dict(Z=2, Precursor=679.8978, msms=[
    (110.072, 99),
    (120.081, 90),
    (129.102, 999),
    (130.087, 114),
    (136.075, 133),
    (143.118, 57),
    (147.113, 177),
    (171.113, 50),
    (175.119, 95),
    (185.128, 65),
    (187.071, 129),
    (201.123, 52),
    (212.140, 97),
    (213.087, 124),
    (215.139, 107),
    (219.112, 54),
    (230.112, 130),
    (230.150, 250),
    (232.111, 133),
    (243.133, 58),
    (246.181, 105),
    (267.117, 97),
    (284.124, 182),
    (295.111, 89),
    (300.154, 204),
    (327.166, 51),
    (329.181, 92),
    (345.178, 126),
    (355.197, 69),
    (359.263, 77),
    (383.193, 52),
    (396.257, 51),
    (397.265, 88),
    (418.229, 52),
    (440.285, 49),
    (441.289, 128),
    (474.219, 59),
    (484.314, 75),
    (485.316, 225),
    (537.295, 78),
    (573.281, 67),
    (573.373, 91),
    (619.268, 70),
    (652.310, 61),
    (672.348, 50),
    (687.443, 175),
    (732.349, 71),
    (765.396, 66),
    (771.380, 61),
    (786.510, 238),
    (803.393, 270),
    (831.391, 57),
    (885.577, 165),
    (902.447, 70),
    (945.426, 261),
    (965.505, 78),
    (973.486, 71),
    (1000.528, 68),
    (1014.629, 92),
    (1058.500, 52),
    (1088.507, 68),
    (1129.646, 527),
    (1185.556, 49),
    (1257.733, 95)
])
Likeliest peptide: TKDEVVTNILVK
Estimated confidence: very strong
Calculated monoisotopic mass: 1357.7817 Da
Mass error: -0.5 ppm
Bond coverage: 9 of 11
Neutral mass: 1357.781 Da
Identified fragments: 129.102 = y(1)-H2O+; 1129.646 = y(10)+; 230.150 = b(2)+; 786.510 = y(7)+; 147.113 = y(1)+; 687.443 = y(6)+; 885.577 = y(8)+; 345.178 = b(3)+; 130.087 = y(1)-NH3+; 246.181 = y(2)+; 212.140 = b(2)-H2O+; 1257.733 = y(11)+; 1014.629 = y(9)+; 329.181 = int(TNI); 359.263 = y(3)+; 1000.528 = b(9)+; 573.281 = b(5)+; 474.219 = b(4)+; 327.166 = b(3)-H2O+; 672.348 = b(6)+; 440.285 = int(NILV)

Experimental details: Sample organism: Verticillium dahliae JR2. Recorded for this sample: strain: JR2; material: mycelium; medium: simulated xylem medium; time: 2 days; extract: GFP pull-down eluate. Digestion was done with trypsin. The peptides were measured on Q Exactive HF. Peaks come from MaxQuant's processed lists, in which most multiply charged fragments are given as 1+.